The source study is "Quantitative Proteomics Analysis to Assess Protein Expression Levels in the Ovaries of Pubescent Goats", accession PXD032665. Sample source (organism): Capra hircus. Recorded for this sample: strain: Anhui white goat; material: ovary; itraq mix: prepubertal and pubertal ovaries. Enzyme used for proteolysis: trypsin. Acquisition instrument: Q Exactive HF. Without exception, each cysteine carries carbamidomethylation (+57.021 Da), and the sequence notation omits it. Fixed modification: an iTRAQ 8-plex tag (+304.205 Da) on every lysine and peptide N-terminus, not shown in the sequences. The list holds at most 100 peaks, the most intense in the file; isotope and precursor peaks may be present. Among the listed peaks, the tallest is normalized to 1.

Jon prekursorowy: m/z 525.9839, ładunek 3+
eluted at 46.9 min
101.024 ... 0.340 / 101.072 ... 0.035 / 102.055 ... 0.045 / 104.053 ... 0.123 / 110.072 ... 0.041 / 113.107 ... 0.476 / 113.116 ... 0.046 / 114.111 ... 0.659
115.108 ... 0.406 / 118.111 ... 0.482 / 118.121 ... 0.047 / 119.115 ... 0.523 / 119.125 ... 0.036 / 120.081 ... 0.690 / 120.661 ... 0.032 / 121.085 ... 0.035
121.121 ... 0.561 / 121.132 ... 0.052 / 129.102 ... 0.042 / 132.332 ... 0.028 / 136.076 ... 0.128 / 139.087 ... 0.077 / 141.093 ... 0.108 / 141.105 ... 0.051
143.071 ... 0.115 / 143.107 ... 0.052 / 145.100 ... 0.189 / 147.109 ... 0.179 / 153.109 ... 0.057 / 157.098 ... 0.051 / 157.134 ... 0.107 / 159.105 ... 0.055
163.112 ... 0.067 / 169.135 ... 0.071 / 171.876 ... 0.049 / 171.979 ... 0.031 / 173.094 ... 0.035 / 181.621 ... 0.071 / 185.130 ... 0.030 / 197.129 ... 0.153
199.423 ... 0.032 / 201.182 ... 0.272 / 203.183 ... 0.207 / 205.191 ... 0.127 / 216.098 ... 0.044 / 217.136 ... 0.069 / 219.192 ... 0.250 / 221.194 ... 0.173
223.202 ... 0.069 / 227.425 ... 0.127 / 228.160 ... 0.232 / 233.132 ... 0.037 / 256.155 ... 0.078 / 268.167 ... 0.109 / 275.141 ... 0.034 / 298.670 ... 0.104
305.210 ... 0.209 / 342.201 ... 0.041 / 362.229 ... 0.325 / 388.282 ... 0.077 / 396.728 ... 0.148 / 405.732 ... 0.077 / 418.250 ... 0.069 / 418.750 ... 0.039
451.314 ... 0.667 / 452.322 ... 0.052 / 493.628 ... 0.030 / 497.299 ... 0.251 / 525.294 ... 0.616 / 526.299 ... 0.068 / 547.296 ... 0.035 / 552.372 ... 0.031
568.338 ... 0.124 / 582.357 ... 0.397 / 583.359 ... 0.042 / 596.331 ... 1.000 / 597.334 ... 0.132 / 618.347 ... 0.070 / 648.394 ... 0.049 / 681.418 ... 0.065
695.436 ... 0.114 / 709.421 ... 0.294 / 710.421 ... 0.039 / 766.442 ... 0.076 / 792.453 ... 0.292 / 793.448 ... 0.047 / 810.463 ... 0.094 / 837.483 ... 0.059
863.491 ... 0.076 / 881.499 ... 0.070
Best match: GYALTAIMK
Estimated confidence: moderate
Not ruled out: GYALTALMK [very low]
The I/L forms fit the peaks equally well.
Annotated peaks (first sequence): {"596.331": "b3+", "451.314": "y1+", "114.111": "reporter ion", "121.121": "reporter ion", "119.115": "reporter ion", "118.111": "reporter ion", "113.107": "reporter ion", "115.108": "reporter ion", "582.357": "y2+", "362.229": "b1+", "709.421": "b4+", "792.453": "b5-H2O+", "497.299": "a2+", "305.210": "whole tag", "597.334": "b3+ isotope", "136.076": "Imm-Y", "568.338": "a3+", "104.053": "Imm-M", "695.436": "y3+", "810.463": "b5+", "863.491": "b6-H2O+", "881.499": "b6+", "681.418": "a4+", "452.322": "y1+ isotope", "118.121": "reporter ion", "113.116": "reporter ion", "583.359": "y2+ isotope", "710.421": "b4+ isotope"}